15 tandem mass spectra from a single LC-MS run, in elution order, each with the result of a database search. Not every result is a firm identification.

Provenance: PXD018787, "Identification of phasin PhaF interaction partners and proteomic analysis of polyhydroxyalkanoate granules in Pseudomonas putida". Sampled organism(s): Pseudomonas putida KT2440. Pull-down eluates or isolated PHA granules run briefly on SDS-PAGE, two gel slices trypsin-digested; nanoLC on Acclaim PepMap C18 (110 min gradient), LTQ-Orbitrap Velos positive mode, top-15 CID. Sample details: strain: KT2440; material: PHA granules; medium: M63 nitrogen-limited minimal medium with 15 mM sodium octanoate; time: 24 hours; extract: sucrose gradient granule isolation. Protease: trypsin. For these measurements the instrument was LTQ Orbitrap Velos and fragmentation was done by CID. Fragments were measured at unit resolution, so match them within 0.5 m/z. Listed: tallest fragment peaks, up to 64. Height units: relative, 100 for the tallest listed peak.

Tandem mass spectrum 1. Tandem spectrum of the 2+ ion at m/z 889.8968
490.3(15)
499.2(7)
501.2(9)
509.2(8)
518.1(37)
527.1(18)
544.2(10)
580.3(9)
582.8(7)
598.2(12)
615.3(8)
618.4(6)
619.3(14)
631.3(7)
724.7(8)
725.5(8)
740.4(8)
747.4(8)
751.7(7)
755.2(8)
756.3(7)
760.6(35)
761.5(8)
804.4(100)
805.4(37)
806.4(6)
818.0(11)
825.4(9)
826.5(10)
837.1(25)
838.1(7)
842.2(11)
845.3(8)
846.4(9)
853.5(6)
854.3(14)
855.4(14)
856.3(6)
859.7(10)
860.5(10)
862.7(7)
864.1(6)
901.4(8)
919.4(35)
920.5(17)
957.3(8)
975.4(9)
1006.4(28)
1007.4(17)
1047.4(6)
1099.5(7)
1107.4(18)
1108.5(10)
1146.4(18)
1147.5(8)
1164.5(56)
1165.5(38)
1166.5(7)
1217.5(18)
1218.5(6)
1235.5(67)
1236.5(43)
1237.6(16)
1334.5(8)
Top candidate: GSDANVAGTSN[Deamidated]GKEWER (confident, 99%)
Identified fragments: 490.3: y3+ | 619.3: y4+ | 747.4: y5+ | 804.4: y6+ | 919.4: y7+ | 1006.4: y8+ | 1107.4: y9+ | 1164.5: y10+ | 582.8: y10++ | 1235.5: y11+ | 618.4: y11++ | 1334.5: y12+ | 760.6: y14++ | 818.0: y15++ | 544.2: b6+ | 615.3: b7+ | 975.4: b11+ | 901.4: y7-H2O+ | 1217.5: y11-H2O+ | 527.1: b6-NH3+ | 598.2: b7-NH3+ | 755.2: b9-H2O+ | 957.3: b11-H2O+ | 805.4: y6+ iso1 | 920.5: y7+ iso1 | 1007.4: y8+ iso1 | 1108.5: y9+ iso1 | 1165.5: y10+ iso1 | 1236.5: y11+ iso1

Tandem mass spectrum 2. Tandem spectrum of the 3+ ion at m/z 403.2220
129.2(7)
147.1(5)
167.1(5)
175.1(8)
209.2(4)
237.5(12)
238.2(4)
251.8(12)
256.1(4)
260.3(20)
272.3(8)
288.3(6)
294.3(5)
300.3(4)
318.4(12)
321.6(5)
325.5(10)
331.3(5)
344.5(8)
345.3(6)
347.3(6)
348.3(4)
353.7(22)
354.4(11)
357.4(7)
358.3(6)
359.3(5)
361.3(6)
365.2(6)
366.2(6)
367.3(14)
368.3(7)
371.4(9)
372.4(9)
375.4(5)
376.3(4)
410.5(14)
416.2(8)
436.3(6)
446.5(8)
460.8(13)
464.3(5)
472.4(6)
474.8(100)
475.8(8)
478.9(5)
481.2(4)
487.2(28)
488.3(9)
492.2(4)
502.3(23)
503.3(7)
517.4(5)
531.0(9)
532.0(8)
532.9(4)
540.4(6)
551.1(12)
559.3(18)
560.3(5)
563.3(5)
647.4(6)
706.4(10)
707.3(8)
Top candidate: [Carbamidomethyl]-HVAHFGLELK (tentative, 55%); alternatively H[Carbamidomethyl]VAHFGLELK (doubtful, 15%)
Identified fragments, taking the likeliest candidate: 147.1: y1+ | 260.3: y2+ | 559.3: y5+ | 294.3: b2+ | 365.2: b3+ | 325.5: b5++ | 410.5: b7++ | 474.8: b8++ | 167.1: a1+ | 251.8: b4++ or y4++ | 353.7: b6++ or y6++ | 502.3: b4+ or y4+ | 706.4: y6+ or b6+ | 560.3: y5+ iso1

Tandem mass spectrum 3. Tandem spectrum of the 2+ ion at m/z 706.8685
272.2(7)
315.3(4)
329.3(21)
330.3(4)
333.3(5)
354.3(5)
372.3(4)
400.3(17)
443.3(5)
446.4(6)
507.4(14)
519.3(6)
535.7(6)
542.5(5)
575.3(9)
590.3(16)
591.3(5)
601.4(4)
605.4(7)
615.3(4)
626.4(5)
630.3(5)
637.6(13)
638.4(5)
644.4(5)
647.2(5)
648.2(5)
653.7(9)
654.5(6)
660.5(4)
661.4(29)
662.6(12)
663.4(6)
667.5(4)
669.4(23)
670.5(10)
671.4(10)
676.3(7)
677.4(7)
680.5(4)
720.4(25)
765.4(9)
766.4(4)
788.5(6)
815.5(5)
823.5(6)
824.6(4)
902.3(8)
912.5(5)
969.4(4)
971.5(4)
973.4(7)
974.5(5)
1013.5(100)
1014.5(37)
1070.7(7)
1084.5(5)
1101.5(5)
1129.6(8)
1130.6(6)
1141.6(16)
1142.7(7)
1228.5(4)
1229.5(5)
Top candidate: [Carbamidomethyl]-VDGAPQVVAEGVSK (tentative, 60%); alternatively VD[Carbamidomethyl]GAPQVVAEGVSK (doubtful, 15%)
Identified fragments, taking the likeliest candidate: 333.3: y3+ | 519.3: y5+ | 590.3: y6+ | 788.5: y8+ | 1013.5: y10+ | 507.4: y10++ | 1084.5: y11+ | 1141.6: y12+ | 272.2: b2+ | 329.3: b3+ | 400.3: b4+ | 823.5: b8+ | 315.3: y3-H2O+ | 591.3: y6+ iso1 | 824.6: b8+ iso1 | 1014.5: y10+ iso1 | 1142.7: y12+ iso1

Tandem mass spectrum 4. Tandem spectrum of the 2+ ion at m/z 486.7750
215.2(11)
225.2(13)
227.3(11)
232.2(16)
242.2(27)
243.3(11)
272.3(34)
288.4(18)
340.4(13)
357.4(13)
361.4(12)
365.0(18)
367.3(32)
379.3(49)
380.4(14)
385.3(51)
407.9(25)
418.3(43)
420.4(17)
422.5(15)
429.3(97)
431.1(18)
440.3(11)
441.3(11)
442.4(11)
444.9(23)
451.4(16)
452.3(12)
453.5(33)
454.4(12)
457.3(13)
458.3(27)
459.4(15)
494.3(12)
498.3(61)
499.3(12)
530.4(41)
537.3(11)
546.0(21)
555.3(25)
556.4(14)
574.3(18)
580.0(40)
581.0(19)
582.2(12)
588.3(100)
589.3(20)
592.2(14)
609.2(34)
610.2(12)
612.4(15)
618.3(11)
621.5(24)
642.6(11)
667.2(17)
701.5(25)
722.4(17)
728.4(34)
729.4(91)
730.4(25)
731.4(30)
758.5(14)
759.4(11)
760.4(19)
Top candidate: SALLLGGE[Carbamidomethyl]R (tentative, 55%)
Identified fragments: 361.4: y2+ | 418.3: y3+ | 588.3: y5+ | 701.5: y6+ | 272.3: b3+ | 385.3: b4+ | 498.3: b5+ | 555.3: b6+ | 612.4: b7+ | 367.3: b4-H2O+ | 537.3: b6-H2O+ | 499.3: b5+ iso1 | 589.3: y5+ iso1

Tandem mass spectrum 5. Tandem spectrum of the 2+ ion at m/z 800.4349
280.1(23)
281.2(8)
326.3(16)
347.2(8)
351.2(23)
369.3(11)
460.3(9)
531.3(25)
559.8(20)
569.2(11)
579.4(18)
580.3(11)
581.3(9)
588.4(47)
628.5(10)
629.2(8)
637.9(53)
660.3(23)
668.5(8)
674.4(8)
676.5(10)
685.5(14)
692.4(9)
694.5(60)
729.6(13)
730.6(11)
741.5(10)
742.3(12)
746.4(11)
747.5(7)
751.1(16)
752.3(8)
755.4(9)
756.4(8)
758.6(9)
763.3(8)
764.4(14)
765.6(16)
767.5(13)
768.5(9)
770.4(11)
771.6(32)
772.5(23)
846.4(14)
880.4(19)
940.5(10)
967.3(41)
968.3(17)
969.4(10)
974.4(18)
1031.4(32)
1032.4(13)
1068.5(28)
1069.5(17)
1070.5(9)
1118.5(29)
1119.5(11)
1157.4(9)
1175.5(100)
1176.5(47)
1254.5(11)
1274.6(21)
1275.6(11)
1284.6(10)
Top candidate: VLLVGSGKE[Carbamidomethyl]EALGDR (leaning, 70%); alternatively VLLVGSGK[Carbamidomethyl]EEALGDR (doubtful, 5%)
Identified fragments, taking the likeliest candidate: 347.2: y3+ | 460.3: y4+ | 531.3: y5+ | 660.3: y6+ | 846.4: y7+ | 974.4: y8+ | 1031.4: y9+ | 1118.5: y10+ | 559.8: y10++ | 1175.5: y11+ | 588.4: y11++ | 1274.6: y12+ | 637.9: y12++ | 694.5: y13++ | 751.1: y14++ | 326.3: b3+ | 569.2: b6+ | 940.5: b9+ | 1032.4: y9+ iso1 | 1119.5: y10+ iso1 | 1176.5: y11+ iso1 | 1275.6: y12+ iso1

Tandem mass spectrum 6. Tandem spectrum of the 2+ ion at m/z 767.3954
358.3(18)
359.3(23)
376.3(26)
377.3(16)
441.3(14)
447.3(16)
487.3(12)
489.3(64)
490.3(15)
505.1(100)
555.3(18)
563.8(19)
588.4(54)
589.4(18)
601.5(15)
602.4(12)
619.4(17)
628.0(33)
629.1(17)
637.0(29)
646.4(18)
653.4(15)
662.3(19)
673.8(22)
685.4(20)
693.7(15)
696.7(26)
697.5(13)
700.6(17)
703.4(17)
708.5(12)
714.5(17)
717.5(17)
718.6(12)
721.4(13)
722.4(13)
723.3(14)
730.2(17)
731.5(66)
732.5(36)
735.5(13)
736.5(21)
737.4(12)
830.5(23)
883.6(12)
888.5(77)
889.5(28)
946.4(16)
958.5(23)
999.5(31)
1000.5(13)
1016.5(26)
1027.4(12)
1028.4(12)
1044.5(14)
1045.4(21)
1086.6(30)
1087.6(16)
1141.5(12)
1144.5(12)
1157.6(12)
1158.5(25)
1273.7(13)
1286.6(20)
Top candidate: unidentified

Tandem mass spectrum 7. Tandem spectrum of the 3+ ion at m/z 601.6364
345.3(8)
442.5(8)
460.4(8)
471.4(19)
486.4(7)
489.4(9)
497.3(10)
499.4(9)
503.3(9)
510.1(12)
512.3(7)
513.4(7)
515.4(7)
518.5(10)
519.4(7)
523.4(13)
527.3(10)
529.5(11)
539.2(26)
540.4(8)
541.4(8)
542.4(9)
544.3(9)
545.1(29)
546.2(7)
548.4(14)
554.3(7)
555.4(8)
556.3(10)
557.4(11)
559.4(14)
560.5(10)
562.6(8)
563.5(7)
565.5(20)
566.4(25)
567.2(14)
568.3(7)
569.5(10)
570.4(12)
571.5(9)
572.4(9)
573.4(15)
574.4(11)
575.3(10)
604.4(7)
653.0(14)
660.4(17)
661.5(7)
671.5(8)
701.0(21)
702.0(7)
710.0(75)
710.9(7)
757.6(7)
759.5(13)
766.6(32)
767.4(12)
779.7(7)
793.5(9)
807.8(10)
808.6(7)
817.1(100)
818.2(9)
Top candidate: GITINTAHVEYN[Deamidated]SNIR (fairly confident, 90%); alternatively GITINTAHVEYNSN[Deamidated]IR (doubtful, 5%)
Identified fragments, taking the likeliest candidate: 489.4: y4+ | 604.4: y5+ | 653.0: y11++ | 710.0: y12++ | 766.6: y13++ | 817.1: y14++ | 499.4: b5+ | 671.5: b7+

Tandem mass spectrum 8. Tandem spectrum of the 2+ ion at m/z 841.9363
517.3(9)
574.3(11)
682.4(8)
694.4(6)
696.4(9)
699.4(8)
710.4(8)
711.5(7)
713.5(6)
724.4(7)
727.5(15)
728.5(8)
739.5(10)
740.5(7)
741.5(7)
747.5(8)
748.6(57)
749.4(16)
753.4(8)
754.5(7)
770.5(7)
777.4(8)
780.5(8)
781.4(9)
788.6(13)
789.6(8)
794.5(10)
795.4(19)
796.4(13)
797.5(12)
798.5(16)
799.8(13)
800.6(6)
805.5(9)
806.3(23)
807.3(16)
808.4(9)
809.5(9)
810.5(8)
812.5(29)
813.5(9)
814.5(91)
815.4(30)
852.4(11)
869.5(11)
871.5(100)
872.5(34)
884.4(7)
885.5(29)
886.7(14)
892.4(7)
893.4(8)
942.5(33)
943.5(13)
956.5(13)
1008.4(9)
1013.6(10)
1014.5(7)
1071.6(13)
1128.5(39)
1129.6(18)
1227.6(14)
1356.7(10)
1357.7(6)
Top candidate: LNVEVD[Carbamidomethyl]AAPTVDLNR (leaning, 70%)
Identified fragments: 517.3: y4+ | 814.5: y7+ | 885.5: y8+ | 956.5: y9+ | 1128.5: y10+ | 1227.6: y11+ | 1356.7: y12+ | 727.5: b6+ | 798.5: b7+ | 869.5: b8+ | 710.4: b6-NH3+ | 780.5: b7-H2O+ | 781.4: b7-NH3+ | 852.4: b8-NH3+ | 815.4: y7+ iso1 | 886.7: y8+ iso1 | 1129.6: y10+ iso1 | 1357.7: y12+ iso1

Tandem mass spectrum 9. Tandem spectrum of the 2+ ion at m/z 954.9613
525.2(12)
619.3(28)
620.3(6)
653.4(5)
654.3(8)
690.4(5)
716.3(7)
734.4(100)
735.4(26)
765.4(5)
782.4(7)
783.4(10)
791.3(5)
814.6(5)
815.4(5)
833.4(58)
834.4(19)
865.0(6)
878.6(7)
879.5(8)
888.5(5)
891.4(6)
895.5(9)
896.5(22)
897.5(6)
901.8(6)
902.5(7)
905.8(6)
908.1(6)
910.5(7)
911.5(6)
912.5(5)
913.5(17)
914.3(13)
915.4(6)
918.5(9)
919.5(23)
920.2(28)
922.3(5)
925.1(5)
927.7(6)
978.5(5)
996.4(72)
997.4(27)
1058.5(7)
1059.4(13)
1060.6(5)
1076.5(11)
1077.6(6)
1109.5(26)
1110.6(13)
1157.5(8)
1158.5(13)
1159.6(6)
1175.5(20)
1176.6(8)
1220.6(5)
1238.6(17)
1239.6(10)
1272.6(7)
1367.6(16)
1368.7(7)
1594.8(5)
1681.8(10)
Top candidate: QVSNLEELYVN[Deamidated]GSQTAR (fairly confident, 85%); alternatively QVSNLEELYVNGSQ[Deamidated]TAR (doubtful, 5%)
Identified fragments, taking the likeliest candidate: 619.3: y6+ | 734.4: y7+ | 833.4: y8+ | 996.4: y9+ | 1109.5: y10+ | 1238.6: y11+ | 1367.6: y12+ | 1594.8: y14+ | 1681.8: y15+ | 913.5: b8+ | 1076.5: b9+ | 1175.5: b10+ | 716.3: y7-H2O+ | 815.4: y8-H2O+ | 978.5: y9-H2O+ | 1220.6: y11-H2O+ | 525.2: b5-NH3+ | 653.4: b6-H2O+ | 654.3: b6-NH3+ | 782.4: b7-H2O+ | 783.4: b7-NH3+ | 895.5: b8-H2O+ | 896.5: b8-NH3+ | 1058.5: b9-H2O+ | 1059.4: b9-NH3+ | 1157.5: b10-H2O+ | 1158.5: b10-NH3+ | 1272.6: b11-H2O+ | 620.3: y6+ iso1 | 735.4: y7+ iso1 | 834.4: y8+ iso1 | 897.5: b8-NH3+ iso1 | 997.4: y9+ iso1 | 1060.6: b9-NH3+ iso1 | 1077.6: b9+ iso1 | 1110.6: y10+ iso1 | 1159.6: b10-NH3+ iso1 | 1176.6: b10+ iso1 | 1239.6: y11+ iso1 | 1368.7: y12+ iso1

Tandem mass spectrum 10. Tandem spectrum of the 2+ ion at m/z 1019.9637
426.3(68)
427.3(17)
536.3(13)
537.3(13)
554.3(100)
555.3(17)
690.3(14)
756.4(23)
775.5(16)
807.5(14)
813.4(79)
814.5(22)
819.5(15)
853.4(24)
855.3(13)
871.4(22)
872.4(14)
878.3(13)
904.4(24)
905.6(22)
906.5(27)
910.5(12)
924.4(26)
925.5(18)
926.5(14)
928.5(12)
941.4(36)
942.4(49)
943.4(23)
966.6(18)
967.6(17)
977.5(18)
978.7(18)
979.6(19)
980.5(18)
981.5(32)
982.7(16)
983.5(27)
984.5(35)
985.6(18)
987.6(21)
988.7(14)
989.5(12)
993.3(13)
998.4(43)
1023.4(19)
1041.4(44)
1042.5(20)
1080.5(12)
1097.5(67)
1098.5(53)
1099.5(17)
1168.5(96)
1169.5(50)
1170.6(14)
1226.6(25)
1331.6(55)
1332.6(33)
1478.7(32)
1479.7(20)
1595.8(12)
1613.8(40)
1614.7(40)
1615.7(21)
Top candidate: no reliable match

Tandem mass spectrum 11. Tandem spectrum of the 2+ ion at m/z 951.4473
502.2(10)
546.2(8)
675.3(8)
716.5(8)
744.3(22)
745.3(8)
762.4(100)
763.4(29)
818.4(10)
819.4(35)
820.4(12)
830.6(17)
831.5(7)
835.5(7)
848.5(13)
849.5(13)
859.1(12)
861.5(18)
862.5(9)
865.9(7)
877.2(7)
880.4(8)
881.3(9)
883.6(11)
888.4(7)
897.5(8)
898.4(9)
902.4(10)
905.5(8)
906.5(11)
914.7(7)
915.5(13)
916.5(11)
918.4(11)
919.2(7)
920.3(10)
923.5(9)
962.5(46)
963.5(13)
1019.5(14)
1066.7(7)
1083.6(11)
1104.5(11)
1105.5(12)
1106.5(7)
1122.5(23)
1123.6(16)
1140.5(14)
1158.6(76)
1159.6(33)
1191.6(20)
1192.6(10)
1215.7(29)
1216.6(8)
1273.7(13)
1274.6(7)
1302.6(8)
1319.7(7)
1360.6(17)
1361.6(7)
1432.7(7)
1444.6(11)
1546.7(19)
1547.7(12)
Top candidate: [Carbamidomethyl]-GQIGESDPVTVSENAWR (tentative, 50%); alternatively GQIGE[Carbamidomethyl]SDPVTVSENAWR (doubtful, 15%)
Identified fragments, taking the likeliest candidate: 546.2: y4+ | 675.3: y5+ | 762.4: y6+ | 861.5: y7+ | 962.5: y8+ | 1158.6: y10+ | 1273.7: y11+ | 1360.6: y12+ | 1546.7: y14+ | 830.6: y15++ | 744.3: b7+ | 1140.5: b11+ | 1122.5: b11-H2O+ | 763.4: y6+ iso1 | 862.5: y7+ iso1 | 963.5: y8+ iso1 | 1123.6: b11-H2O+ iso1 | 1159.6: y10+ iso1 | 1274.6: y11+ iso1 | 1361.6: y12+ iso1 | 1547.7: y14+ iso1

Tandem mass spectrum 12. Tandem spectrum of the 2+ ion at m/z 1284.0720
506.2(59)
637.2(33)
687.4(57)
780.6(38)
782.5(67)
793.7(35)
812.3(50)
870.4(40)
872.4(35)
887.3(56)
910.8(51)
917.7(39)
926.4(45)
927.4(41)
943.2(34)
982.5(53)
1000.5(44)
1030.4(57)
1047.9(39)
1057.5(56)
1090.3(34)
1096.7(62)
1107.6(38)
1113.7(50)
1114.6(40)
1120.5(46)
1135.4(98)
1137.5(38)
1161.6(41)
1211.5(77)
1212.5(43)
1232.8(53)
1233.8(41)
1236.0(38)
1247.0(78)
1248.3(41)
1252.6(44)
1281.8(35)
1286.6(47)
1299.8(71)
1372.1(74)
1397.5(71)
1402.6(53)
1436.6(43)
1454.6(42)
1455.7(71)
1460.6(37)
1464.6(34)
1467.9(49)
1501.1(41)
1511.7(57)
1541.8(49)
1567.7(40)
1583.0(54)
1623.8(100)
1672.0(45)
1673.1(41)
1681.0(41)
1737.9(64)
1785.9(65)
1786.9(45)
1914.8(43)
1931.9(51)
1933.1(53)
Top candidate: EIETYHNLLE[Carbamidomethyl]GGQEDFESSGAGK (leaning, 70%)
Identified fragments: 506.2: y6+ | 782.5: y8+ | 1211.5: y12+ | 1454.6: y14+ | 1567.7: y15+ | 1931.9: y18+ | 1047.9: y19++ | 887.3: b7+ | 1000.5: b8+ | 1113.7: b9+ | 1299.8: b10+ | 1541.8: b13+ | 1785.9: b15+ | 870.4: b7-NH3+ | 982.5: b8-H2O+ | 1114.6: b9+ iso1 | 1212.5: y12+ iso1 | 1786.9: b15+ iso1

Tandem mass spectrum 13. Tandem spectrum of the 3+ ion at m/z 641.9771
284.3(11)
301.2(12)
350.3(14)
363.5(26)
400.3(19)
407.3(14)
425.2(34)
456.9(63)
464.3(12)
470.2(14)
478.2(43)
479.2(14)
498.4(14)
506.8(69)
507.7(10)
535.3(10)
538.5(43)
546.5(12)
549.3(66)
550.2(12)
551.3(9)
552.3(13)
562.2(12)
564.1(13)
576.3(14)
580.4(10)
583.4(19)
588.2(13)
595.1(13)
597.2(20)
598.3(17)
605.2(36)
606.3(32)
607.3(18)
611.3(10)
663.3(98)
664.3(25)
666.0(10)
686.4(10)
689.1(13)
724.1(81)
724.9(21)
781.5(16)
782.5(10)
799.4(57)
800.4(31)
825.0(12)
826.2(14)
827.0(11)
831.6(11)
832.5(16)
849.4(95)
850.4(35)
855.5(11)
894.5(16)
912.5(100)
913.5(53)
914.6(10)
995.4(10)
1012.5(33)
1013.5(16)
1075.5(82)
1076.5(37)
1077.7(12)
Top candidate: [Carbamidomethyl]-TPPAFDILYWNADSTR (doubtful, 35%); alternatively TPPAFD[Carbamidomethyl]ILYWNADSTR (doubtful, 30%)
Identified fragments, taking the likeliest candidate: 478.2: y4+ | 549.3: y5+ | 663.3: y6+ | 849.4: y7+ | 425.2: y7++ | 1012.5: y8+ | 506.8: y8++ | 686.4: b6+ | 799.4: b7+ | 912.5: b8+ | 456.9: b8++ | 1075.5: b9+ | 538.5: b9++ | 724.1: b12++ | 825.0: b14++ | 995.4: y8-NH3+ | 781.5: b7-H2O+ or b13++ | 479.2: y4+ iso1 | 550.2: y5+ iso1 | 664.3: y6+ iso1 | 800.4: b7+ iso1 | 850.4: y7+ iso1 | 913.5: b8+ iso1 | 1013.5: y8+ iso1 | 1076.5: b9+ iso1

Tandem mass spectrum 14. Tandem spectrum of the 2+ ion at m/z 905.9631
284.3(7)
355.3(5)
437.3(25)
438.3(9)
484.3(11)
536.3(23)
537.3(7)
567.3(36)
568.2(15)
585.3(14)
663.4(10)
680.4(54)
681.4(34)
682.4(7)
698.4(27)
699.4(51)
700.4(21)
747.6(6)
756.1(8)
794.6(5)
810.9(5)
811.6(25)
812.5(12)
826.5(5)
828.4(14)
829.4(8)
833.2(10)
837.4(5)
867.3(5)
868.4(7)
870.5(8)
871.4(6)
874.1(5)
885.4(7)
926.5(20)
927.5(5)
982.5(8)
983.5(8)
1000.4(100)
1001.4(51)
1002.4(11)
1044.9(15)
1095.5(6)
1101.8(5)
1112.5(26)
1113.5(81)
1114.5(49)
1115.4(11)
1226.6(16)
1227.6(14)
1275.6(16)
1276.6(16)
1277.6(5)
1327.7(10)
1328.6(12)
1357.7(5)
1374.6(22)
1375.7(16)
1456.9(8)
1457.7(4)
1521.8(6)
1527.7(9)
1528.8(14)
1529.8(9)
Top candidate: [Carbamidomethyl]-LLAETLLDGEYVFDR (leaning, 70%)
Identified fragments: 437.3: y3+ | 536.3: y4+ | 699.4: y5+ | 828.4: y6+ | 885.4: y7+ | 1000.4: y8+ | 1113.5: y9+ | 1226.6: y10+ | 1327.7: y11+ | 1456.9: y12+ | 1527.7: y13+ | 284.3: b2+ | 355.3: b3+ | 484.3: b4+ | 585.3: b5+ | 698.4: b6+ | 811.6: b7+ | 926.5: b8+ | 1112.5: b10+ | 1275.6: b11+ | 1374.6: b12+ | 1521.8: b13+ | 867.3: y7-H2O+ | 868.4: y7-NH3+ | 982.5: y8-H2O+ | 1095.5: y9-H2O+ | 567.3: b5-H2O+ | 680.4: b6-H2O+ | 1357.7: b12-NH3+ | 438.3: y3+ iso1 | 537.3: y4+ iso1 | 568.2: b5-H2O+ iso1 | 700.4: y5+ iso1 | 812.5: b7+ iso1 | 829.4: y6+ iso1 | 927.5: b8+ iso1 | 1001.4: y8+ iso1 | 1114.5: y9+ iso1 | 1227.6: y10+ iso1 | 1375.7: b12+ iso1 | 1457.7: y12+ iso1

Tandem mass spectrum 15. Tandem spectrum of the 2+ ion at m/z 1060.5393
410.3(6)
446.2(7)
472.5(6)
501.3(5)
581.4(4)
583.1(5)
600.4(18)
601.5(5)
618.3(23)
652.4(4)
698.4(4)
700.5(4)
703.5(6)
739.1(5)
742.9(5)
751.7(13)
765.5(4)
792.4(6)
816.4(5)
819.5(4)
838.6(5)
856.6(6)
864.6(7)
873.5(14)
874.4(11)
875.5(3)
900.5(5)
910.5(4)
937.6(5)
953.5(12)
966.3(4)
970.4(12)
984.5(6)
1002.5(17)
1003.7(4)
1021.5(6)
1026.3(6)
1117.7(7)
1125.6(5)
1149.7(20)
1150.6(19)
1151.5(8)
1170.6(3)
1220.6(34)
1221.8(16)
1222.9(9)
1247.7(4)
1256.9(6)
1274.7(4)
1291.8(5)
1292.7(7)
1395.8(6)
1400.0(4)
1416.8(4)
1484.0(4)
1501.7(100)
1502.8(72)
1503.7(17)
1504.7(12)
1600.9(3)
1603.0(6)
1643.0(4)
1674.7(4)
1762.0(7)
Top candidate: EQFNVPLAAFEGIQESLAR via the M+1 peak (confident, 99%)
Identified fragments: 446.2: y4+ | 703.5: y6+ | 816.4: y7+ | 873.5: y8+ | 1002.5: y9+ | 1149.7: y10+ | 1220.6: y11+ | 1291.8: y12+ | 1501.7: y14+ | 751.7: y14++ | 1600.9: y15+ | 618.3: b5+ | 970.4: b9+ | 1117.7: b10+ | 1416.8: b13+ | 856.6: y8-NH3+ | 984.5: y9-H2O+ | 1274.7: y12-NH3+ | 501.3: b4-H2O+ | 600.4: b5-H2O+ | 698.4: b6-NH3+ | 953.5: b9-NH3+ | 601.5: b5-H2O+ iso1 | 1221.8: y11+ iso1 | 1502.8: y14+ iso1